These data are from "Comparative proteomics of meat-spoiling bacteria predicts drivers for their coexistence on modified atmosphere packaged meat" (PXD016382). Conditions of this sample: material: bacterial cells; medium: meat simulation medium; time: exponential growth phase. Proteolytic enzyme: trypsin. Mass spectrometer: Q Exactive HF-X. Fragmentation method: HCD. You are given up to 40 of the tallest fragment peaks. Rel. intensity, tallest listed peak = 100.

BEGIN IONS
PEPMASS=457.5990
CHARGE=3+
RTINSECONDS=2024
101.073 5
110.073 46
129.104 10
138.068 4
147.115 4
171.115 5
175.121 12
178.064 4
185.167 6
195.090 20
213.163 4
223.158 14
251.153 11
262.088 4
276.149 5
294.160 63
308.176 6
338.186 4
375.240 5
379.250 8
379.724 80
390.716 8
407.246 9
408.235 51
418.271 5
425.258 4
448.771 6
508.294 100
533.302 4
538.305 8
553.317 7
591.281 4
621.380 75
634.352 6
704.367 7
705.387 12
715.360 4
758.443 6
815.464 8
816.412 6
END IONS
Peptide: KAPQQIATDLGTK (high)
Molecular formula: C59H103N17O20; Explained intensity: 10%; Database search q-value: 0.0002; Source protein: Arginine--tRNA ligase (argS, A0AAW9K761); Protein's organism: Carnobacterium maltaromaticum; Precursor neutral mass: 1369.775 Da; Order not shown by the fragments: K1-Q4, L10-T12
Annotated peaks: {"y1": 147.12, "y4": 418.27, "y5": 533.30, "y6": 634.35, "y7": 705.39, "b4": 425.26, "b5": 553.32, "y1-H2O": 129.10, "b4-H2O": 407.25, "imm(Q)": 101.07}
Looks chimeric with: VGHIGLYR [z=2] - y1 175.12, b3 294.16, y2 338.19, y4 508.29, y5 621.38, y6 758.44, y7 815.46